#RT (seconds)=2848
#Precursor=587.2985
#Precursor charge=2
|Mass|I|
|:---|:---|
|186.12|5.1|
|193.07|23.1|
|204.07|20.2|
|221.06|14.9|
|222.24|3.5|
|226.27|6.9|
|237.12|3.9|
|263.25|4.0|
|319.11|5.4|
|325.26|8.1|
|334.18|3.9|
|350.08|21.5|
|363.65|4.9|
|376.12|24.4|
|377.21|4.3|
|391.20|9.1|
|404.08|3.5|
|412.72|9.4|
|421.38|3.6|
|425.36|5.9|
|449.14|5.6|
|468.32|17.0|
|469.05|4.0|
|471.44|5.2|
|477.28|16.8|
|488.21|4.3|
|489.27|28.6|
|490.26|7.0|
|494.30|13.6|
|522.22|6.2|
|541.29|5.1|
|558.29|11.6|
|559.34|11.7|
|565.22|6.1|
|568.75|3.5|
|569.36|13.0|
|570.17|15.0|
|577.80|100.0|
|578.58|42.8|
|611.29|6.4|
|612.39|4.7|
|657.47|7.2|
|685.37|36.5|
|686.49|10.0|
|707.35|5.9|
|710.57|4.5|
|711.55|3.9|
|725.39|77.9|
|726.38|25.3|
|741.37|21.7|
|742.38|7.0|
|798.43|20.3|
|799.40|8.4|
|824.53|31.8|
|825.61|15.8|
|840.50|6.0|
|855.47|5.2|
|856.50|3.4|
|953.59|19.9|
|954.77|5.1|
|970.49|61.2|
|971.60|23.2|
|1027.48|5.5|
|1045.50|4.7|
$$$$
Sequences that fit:
#1 GYEVHVLGDGK - 99%
Modifications: none
Chemical formula: C52H80N14O17
Monoisotopic mass: 1172.5826 Da
Backbone bonds with an ion: 8 of 10
Observed mass: 1172.582 Da
Matched peaks: y2-18 at 186.12; a2 at 193.07; y2 at 204.07; b2 at 221.06; y3 at 319.11; b3 at 350.08; y4 at 376.12; y4 iso1 at 377.21; y8(2+) at 412.72; b4 at 449.14; y9-18(2+) at 468.32; y9(2+) at 477.28; y5 at 489.27; y5 iso1 at 490.26; a5 at 558.29; precursor-18(2+) at 577.80; b6 at 685.37; b6 iso1 at 686.49; y7-18 at 707.35; y7 at 725.39; y7 iso1 at 726.38; b7 at 798.43; b7 iso1 at 799.40; y8 at 824.53; y8 iso1 at 825.61; b8 at 855.47; b8 iso1 at 856.50; y9 at 953.59; y9 iso1 at 954.77; b9 at 970.49; b9 iso1 at 971.60; b10 at 1027.48

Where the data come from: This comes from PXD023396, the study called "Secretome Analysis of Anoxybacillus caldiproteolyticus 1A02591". Sample from Thermaerobacillus caldiproteolyticus. Recorded for this sample: strain: 1A02591; material: culture supernatant (secretome); medium: casein medium (0.3% casein, 0.2% yeast extract, artificial seawater, pH 7.5); time: 12 h growth at 55°C; extract: TCA/acetone precipitated proteins, trypsin digest; genome: JAEILW000000000. The enzyme used for digestion was trypsin. Spectra from LTQ Orbitrap Elite, fragmentation method CID. Fragment tolerance: 0.5 m/z.